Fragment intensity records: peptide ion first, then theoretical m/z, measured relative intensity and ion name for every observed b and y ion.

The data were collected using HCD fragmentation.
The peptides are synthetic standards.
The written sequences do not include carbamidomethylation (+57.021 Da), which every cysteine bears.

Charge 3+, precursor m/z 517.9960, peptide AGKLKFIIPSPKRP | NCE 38
1054.641 → 18 <y9>
907.572 → 22 <y8>
871.576 → 30 <b8>
794.488 → 73 <y7>
758.492 → 212 <b7>
681.404 → 1000 <y6>
645.408 → 89 <b6>
591.872 → 23 <y10(2+)>
584.352 → 244 <y5>
498.340 → 72 <b5>
497.319 → 293 <y4>
400.267 → 49 <y3>
397.748 → 16 <y7(2+)>
379.750 → 49 <b7(2+)>
370.245 → 124 <b4>
341.206 → 101 <y6(2+)>
323.208 → 47 <b6(2+)>
292.679 → 45 <y5(2+)>
272.172 → 32 <y2>
257.161 → 40 <b3>
249.163 → 83 <y4(2+)>
129.066 → 31 <b2>
116.071 → 92 <y1>

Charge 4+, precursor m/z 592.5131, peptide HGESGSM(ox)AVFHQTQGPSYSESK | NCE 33
1083.495 → 143 <y10>
982.448 → 171 <y9>
854.389 → 959 <y8>
833.397 → 498 <y15(2+)>
797.878 → 169 <y14(2+)>
797.368 → 765 <y7>
785.839 → 542 <b15(2+)>
773.288 → 516 <b8>
748.344 → 410 <y13(2+)>
702.251 → 346 <b7>
700.315 → 1000 <y6>
693.299 → 450 <b13(2+)>
674.810 → 308 <y12(2+)>
642.775 → 422 <b12(2+)>
613.283 → 542 <y5>
606.281 → 337 <y11(2+)>
578.746 → 245 <b11(2+)>
555.216 → 605 <b6>
468.184 → 334 <b5>
450.219 → 571 <y4>
411.162 → 153 <b4>
399.187 → 952 <y7(2+)>
363.187 → 124 <y3>
351.629 → 202 <b7(2+)>
324.130 → 205 <b3>
307.145 → 97 <y5(2+)>
234.145 → 743 <y2>
195.088 → 230 <b2>
147.113 → 584 <y1>

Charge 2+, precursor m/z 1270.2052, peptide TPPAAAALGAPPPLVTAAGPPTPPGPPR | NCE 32
1960.101 → 34 <y21>
1847.017 → 120 <y20>
1789.996 → 67 <y19>
1718.959 → 1000 <y18>
1621.906 → 128 <y17>
1524.853 → 53 <y16>
1427.801 → 9 <y15>
1324.762 → 10 <b15>
1314.716 → 22 <y14>
1219.681 → 9 <y27(2+)>
1215.648 → 60 <y13>
1114.600 → 25 <y12>
1043.563 → 41 <y11>
972.526 → 84 <y10>
918.504 → 38 <b11>
915.505 → 81 <y9>
895.502 → 15 <y19(2+)>
859.983 → 449 <y18(2+)>
821.452 → 587 <b10>
818.452 → 15 <y8>
811.457 → 102 <y17(2+)>
762.930 → 16 <y16(2+)>
750.414 → 154 <b9>
721.399 → 47 <y7>
693.393 → 159 <b8>
620.352 → 98 <y6>
580.309 → 194 <b7>
523.299 → 13 <y5>
509.272 → 80 <b6>
438.235 → 70 <b5>
426.246 → 10 <y4>
369.224 → 13 <y3>
367.198 → 26 <b4>
296.160 → 12 <b3>
199.108 → 34 <b2>
175.119 → 13 <y1>

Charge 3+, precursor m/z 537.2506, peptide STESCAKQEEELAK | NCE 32
1292.615 → 9 <y11>
1279.511 → 3 <b11>
1205.583 → 20 <y10>
1045.552 → 78 <y9>
1021.425 → 4 <b9>
974.515 → 88 <y8>
892.383 → 5 <b8>
846.420 → 172 <y7>
764.324 → 4 <b7>
761.856 → 192 <y13(2+)>
732.320 → 4 <b13(2+)>
718.362 → 146 <y6>
711.332 → 1000 <y12(2+)>
646.811 → 829 <y11(2+)>
636.229 → 5 <b6>
603.295 → 242 <y10(2+)>
589.319 → 95 <y5>
575.738 → 3 <b10(2+)>
523.280 → 71 <y9(2+)>
487.761 → 63 <y8(2+)>
460.277 → 89 <y4>
423.714 → 9 <y7(2+)>
405.162 → 7 <b4>
331.234 → 105 <y3>
318.130 → 23 <b3>
218.150 → 204 <y2>
189.087 → 333 <b2>
147.113 → 195 <y1>

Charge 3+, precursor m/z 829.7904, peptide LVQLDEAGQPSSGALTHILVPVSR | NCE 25
1533.875 → 29 <y15>
1138.106 → 158 <y22(2+)>
1074.076 → 206 <y21(2+)>
1021.615 → 24 <y9>
1017.534 → 316 <y20(2+)>
960.021 → 151 <y19(2+)>
954.489 → 102 <b9>
909.473 → 12 <b18(2+)>
895.500 → 296 <y18(2+)>
859.981 → 491 <y17(2+)>
831.470 → 60 <y16(2+)>
826.430 → 38 <b8>
783.509 → 35 <y7>
769.409 → 96 <b7>
767.441 → 1000 <y15(2+)>
718.915 → 21 <y14(2+)>
698.372 → 76 <b6>
675.399 → 35 <y13(2+)>
670.425 → 52 <y6>
631.883 → 20 <y12(2+)>
603.372 → 12 <y11(2+)>
569.329 → 85 <b5>
567.853 → 9 <y10(2+)>
557.341 → 35 <y5>
460.787 → 11 <y8(2+)>
458.272 → 180 <y4>
454.302 → 85 <b4>
341.218 → 339 <b3>
262.151 → 11 <y2>
213.160 → 134 <b2>
175.119 → 16 <y1>

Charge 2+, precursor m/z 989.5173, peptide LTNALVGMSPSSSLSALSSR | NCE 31
1649.853 → 23 <y17>
1578.816 → 100 <y16>
1465.732 → 446 <y15>
1366.663 → 1000 <y14>
1309.642 → 167 <y13>
1178.601 → 453 <y12>
1091.569 → 596 <y11>
994.516 → 32 <y10>
907.484 → 33 <y9>
887.466 → 10 <b9>
820.452 → 33 <y8>
800.433 → 14 <b8>
733.420 → 22 <y7>
669.393 → 20 <b7>
620.336 → 53 <y6>
612.372 → 44 <b6>
546.288 → 17 <y11(2+)>
533.304 → 26 <y5>
513.303 → 118 <b5>
462.267 → 32 <y4>
400.219 → 367 <b4>
349.183 → 73 <y3>
329.182 → 104 <b3>
262.151 → 24 <y2>
215.139 → 33 <b2>
175.119 → 41 <y1>

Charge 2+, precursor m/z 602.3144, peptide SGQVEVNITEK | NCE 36
931.509 → 601 <y8>
832.441 → 922 <y7>
703.398 → 558 <y6>
604.330 → 489 <y5>
501.230 → 34 <b5>
490.287 → 256 <y4>
377.203 → 1000 <y3>
372.188 → 124 <b4>
276.155 → 235 <y2>
273.119 → 981 <b3>
147.113 → 275 <y1>
145.061 → 549 <b2>

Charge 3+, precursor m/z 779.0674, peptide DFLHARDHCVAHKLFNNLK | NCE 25
1095.045 → 256 <b18(2+)>
1084.626 → 374 <y9>
1038.503 → 274 <b17(2+)>
981.481 → 284 <b16(2+)>
924.460 → 392 <b15(2+)>
855.411 → 436 <b7>
794.383 → 1000 <b13(2+)>
748.435 → 553 <y6>
740.896 → 464 <y12(2+)>
740.384 → 385 <b6>
672.366 → 213 <y11(2+)>
661.807 → 608 <b11(2+)>
635.351 → 227 <y5>
626.288 → 438 <b10(2+)>
576.754 → 281 <b9(2+)>
507.298 → 519 <y8(2+)>
263.103 → 212 <b2>
260.197 → 306 <y2>
147.113 → 822 <y1>

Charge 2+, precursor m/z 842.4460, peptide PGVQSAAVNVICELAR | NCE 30
1430.742 → 396 <y13>
1302.683 → 981 <y12>
1215.651 → 622 <y11>
1144.614 → 917 <y10>
1073.577 → 748 <y9>
1036.579 → 90 <b11>
974.509 → 1000 <y8>
923.495 → 96 <b10>
860.466 → 253 <y7>
824.426 → 121 <b9>
761.397 → 462 <y6>
710.383 → 238 <b8>
648.313 → 354 <y5>
611.315 → 334 <b7>
540.278 → 214 <b6>
488.283 → 66 <y4>
469.241 → 171 <b5>
382.208 → 737 <b4>
359.240 → 113 <y3>
254.150 → 614 <b3>
246.156 → 97 <y2>
175.119 → 203 <y1>
155.081 → 486 <b2>

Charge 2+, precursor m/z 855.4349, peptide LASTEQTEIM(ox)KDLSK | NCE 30
1525.741 → 70 <y13>
1476.725 → 99 <b13>
1363.641 → 100 <b12>
1337.662 → 285 <y11>
1208.619 → 352 <y10>
1080.561 → 613 <y9>
979.513 → 364 <y8>
860.400 → 75 <b8>
850.470 → 335 <y7>
798.893 → 421 <y14(2+)>
763.374 → 1000 <y13(2+)>
737.386 → 327 <y6>
731.357 → 560 <b7>
719.858 → 388 <y12(2+)>
669.334 → 278 <y11(2+)>
590.351 → 230 <y5>
462.256 → 279 <y4>
347.229 → 409 <y3>
272.160 → 65 <b3>
234.145 → 583 <y2>
185.128 → 412 <b2>
147.113 → 196 <y1>

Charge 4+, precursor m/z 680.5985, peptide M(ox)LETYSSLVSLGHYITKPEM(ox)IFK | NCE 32
1286.672 → 105 <y22(2+)>
1122.623 → 175 <y9>
1033.553 → 419 <y18(2+)>
1009.539 → 134 <y8>
990.037 → 182 <y17(2+)>
946.521 → 306 <y16(2+)>
908.491 → 151 <y7>
889.979 → 521 <y15(2+)>
840.445 → 1000 <y14(2+)>
796.929 → 151 <y13(2+)>
780.396 → 418 <y6>
777.408 → 98 <y20(3+)>
740.387 → 474 <y12(2+)>
711.876 → 186 <y11(2+)>
643.347 → 151 <y10(2+)>
593.655 → 79 <y15(3+)>
560.632 → 154 <y14(3+)>
491.217 → 176 <b4>
390.702 → 136 <y6(2+)>
390.169 → 373 <b3>
294.181 → 202 <y2>
261.127 → 509 <b2>
147.113 → 172 <y1>